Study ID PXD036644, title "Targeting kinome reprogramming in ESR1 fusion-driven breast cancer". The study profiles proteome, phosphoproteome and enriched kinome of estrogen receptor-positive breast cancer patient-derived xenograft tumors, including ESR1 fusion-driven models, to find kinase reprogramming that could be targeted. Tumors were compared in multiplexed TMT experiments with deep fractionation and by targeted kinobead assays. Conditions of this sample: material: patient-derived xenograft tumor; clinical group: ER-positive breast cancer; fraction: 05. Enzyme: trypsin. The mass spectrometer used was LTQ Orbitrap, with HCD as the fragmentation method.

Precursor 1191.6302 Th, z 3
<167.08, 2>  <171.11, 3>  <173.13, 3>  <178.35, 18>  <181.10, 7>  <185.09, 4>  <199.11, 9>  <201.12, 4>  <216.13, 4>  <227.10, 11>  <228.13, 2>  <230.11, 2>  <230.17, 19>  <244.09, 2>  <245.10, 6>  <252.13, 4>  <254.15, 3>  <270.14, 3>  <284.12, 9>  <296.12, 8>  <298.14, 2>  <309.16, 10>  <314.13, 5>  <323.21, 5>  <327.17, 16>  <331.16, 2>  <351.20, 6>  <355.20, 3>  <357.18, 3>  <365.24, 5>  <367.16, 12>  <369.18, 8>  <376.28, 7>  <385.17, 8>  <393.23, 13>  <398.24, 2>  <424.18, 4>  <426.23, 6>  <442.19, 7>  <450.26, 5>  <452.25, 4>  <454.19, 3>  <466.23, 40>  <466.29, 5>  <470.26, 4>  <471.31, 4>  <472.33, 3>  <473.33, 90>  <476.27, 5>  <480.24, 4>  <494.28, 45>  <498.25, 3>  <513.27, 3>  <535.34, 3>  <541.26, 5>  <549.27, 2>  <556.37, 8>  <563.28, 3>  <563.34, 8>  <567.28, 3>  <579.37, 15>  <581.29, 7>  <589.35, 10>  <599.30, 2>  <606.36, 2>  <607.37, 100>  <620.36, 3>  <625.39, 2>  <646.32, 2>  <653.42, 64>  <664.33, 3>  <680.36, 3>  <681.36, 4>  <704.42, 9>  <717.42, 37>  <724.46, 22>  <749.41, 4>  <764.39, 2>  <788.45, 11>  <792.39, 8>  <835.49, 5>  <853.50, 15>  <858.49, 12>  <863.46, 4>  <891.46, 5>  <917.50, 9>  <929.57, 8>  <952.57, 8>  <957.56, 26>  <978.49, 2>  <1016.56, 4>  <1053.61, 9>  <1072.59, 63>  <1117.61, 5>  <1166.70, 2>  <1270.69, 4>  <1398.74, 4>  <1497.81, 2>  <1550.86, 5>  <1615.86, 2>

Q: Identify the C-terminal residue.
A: Lysine, symbol K.

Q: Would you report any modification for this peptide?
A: Yes, specifically a TMT 6/10/11-plex tag on the N-terminus, oxidation on M28 and a TMT 6/10/11-plex tag on K30.

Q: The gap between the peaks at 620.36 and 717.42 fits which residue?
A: For a gap of 97.06, the match is proline (P), with residue mass 97.05.

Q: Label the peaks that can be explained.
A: 167.08 [internal-SP-H2O]; 171.11 [internal-PT-CO]; 173.13 [internal-SL-CO]; 181.10 [internal-PT-H2O]; 185.09 [internal-SP]; 199.11 [internal-PT]; 201.12 [internal-SL]; 227.10 [internal-PE]; 228.13 [internal-QV]; 230.11 [internal-TQ]; 230.17 [cleaved tag]; 245.10 [internal-PM[+15.9949]]; 252.13 [internal-PPG]; 254.15 [internal-PGV]; 284.12 [internal-PEG]; 296.12 [internal-DPT-H2O]; 298.14 [internal-EAP]; 309.16 [internal-PTQ-H2O]; 314.13 [internal-DPT]; 327.17 [internal-PTQ]; 351.20 [internal-PPGV]; 365.24 [a1]; 369.18 [internal-PGVD]; 376.28 [y1]; 385.17 [internal-PEGT]; 393.23 [b1]; 426.23 [internal-PTQV]; 442.19 [internal-DPTQ]; 466.23 [internal-PPGVD]; 466.29 [a2]; 473.33 [y2]; 476.27 [b2-H2O]; 494.28 [b2]; 498.25 [internal-PEGTL]; 513.27 [internal-PTQVS]; 556.37 [y3-CH4SO]; 563.28 [internal-PPGVDP]; 567.28 [internal-PGVDPT]; 579.37 [a3]; 589.35 [b3-H2O]; 599.30 [internal-PEGTLT]; 607.37 [b3]; 620.36 [y3]; 653.42 [y4-CH4SO]; 704.42 [b4]; 717.42 [y4]; 724.46 [y5-CH4SO]; 788.45 [y5]; 853.50 [y6-CH4SO]; 858.49 [b6]; 917.50 [y6]; 929.57 [a7]; 952.57 [y7-CH4SO]; 957.56 [b7]; 1016.56 [y7]; 1053.61 [y8-CH4SO]; 1072.59 [b8]; 1117.61 [y8]; 1166.70 [y9-CH4SO]; 1270.69 [b10]; 1398.74 [b11]; 1497.81 [b12]; 1550.86 [y13-CH4SO]

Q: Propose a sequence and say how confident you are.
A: [+229.1629]-YTLPPGVDPTQVSSSLSPEGTLTVEAPM[+15.9949]PK[+229.1629] [99%]

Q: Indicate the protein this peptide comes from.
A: Heat shock protein beta-1 (HSPB1, P04792, Homo sapiens), residues 142 to 171.

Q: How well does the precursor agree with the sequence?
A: That is an error of -1.4 ppm, since the calculated m/z is 1191.6318.